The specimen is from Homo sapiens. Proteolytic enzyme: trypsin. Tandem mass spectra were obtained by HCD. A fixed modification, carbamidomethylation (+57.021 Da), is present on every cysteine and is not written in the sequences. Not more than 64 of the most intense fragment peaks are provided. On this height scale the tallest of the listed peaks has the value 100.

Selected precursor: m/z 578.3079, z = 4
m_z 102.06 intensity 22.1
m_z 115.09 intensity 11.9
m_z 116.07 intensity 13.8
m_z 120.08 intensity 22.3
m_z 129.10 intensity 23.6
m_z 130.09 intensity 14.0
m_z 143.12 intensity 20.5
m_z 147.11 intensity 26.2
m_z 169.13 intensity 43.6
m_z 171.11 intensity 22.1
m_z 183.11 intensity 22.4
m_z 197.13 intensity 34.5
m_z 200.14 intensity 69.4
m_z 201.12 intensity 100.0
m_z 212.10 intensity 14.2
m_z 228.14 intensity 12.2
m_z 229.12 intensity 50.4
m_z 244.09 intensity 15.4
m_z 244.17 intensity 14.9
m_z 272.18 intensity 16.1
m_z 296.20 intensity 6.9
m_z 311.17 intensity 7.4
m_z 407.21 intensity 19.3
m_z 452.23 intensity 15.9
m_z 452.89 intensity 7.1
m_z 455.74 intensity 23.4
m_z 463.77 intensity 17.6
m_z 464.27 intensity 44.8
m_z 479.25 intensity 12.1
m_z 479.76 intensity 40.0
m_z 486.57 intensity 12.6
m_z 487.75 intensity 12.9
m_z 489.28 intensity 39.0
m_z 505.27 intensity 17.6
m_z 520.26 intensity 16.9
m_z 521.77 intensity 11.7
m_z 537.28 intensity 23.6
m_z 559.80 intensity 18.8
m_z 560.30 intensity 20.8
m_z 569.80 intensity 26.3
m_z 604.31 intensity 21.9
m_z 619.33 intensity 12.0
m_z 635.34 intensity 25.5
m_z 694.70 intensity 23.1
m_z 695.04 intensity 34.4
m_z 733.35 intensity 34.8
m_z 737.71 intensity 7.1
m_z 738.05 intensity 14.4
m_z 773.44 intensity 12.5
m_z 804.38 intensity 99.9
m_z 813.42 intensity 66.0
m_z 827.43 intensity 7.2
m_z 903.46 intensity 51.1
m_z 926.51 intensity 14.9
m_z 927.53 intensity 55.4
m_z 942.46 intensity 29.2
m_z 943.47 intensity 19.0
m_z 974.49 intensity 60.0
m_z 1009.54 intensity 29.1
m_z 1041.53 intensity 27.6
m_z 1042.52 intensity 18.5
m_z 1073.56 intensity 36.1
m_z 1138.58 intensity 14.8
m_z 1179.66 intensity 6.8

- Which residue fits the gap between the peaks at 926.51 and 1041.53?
  Between the peaks lies a gap of 115.02, matching aspartate (D), for which the residue mass is 115.03.

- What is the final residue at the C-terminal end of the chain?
  Lysine, i.e. K.

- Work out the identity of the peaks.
  102.06 imm E; 129.10 y1-H2O; 130.09 y1-NH3; 143.12 int VA-CO; 147.11 y1; 169.13 int PV-CO; 171.11 int VA; 197.13 int PV; 201.12 a2; 229.12 b2; 244.09 int QD; 296.20 int PVV; 452.23 y8++; 487.75 y9++; 489.28 y4; 537.28 y10++; 569.80 b11++; 604.31 y5; 619.33 b12++; 635.34 y12++; 694.70 y20+++; 695.04 y20+++ iso1; 733.35 y6; 737.71 y21+++; 738.05 y21+++ iso1; 804.38 y7; 903.46 y8; 926.51 b9; 974.49 y9; 1041.53 b10; 1073.56 y10; 1138.58 b11

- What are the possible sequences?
  #1 VEAARLSAQDPVVAVAEDGREK - 0.99

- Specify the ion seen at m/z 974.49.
  The ion y9 gives the peak at m/z 974.49; it corresponds to the last 9 residues (AVAEDGREK), charge 1+.

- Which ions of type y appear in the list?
  y1, y4, y5, y6, y7, y8, y9, y10, y12, y20 and y21.

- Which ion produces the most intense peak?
  Peak m/z 201.12 -> a2: the first 2 residues (VE), charge 1+, minus CO.